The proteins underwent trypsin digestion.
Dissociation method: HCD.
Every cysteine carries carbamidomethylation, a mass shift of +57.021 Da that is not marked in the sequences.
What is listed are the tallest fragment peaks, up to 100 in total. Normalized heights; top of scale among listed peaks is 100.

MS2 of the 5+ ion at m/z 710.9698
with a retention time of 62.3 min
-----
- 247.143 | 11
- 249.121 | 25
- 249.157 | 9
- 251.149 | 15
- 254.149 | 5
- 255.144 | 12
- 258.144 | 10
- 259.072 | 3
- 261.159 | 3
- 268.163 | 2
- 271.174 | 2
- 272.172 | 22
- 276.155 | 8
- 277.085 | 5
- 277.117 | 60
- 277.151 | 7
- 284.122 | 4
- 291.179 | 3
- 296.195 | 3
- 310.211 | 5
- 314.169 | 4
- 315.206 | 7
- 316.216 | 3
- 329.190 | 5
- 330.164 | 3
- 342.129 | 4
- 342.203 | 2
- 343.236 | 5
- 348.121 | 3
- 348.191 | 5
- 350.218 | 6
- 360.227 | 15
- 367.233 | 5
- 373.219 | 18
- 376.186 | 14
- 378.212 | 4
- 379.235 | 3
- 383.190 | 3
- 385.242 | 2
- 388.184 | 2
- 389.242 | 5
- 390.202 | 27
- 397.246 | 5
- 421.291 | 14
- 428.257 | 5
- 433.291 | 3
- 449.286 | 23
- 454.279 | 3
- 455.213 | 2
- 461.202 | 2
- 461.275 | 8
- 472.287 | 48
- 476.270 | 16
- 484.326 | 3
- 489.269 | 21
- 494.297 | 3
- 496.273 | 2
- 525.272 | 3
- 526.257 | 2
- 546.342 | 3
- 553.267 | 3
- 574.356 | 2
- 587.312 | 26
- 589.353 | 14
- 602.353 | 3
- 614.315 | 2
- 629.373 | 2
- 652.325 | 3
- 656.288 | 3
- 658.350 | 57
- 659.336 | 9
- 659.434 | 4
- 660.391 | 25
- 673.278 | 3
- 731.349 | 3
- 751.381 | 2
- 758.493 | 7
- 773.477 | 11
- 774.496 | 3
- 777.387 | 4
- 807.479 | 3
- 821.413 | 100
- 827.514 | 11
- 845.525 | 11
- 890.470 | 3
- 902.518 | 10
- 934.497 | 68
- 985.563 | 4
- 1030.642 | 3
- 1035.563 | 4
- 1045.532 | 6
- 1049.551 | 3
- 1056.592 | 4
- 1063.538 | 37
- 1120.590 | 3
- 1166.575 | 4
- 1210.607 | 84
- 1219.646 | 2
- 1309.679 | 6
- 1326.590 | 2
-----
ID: VVLHPIVSPPSEFDHEKGDALYAM(+15.99)ELALSLEK (prob. 90%)
Modified residues: oxidation on M24
Elemental formula: C161H252N38O50S
Matched intensity: 16%
Bond coverage: 13 of 31
Observed mass: 3549.813 Da
Stretches of unproven order: V1-H4, I6-V7, P9-Y22, E31-K32
What each peak is:
* 276.155 = y2
* 389.242 = y3
* 476.270 = y4
* 589.353 = y5
* 660.391 = y6
* 773.477 = y7
* 902.518 = y8
* 1049.551 = y9
* 1120.590 = y10
* 449.286 = b4
* 546.342 = b5
* 758.493 = b7
* 845.525 = b8
* 258.144 = y2-H2O
* 1056.592 = y10-CH4SO
* 827.514 = b8-H2O
* 421.291 = a4
Likely co-fragmented peptide: IVFELYADVTPR (2+), giving y2 272.172, b3 360.227, y3 373.219, y4 472.287, b4 489.269, y5 587.312, b5 602.353, y6 658.350, y7 821.413, y8 934.497, y9 1063.538, y10 1210.607, y11 1309.679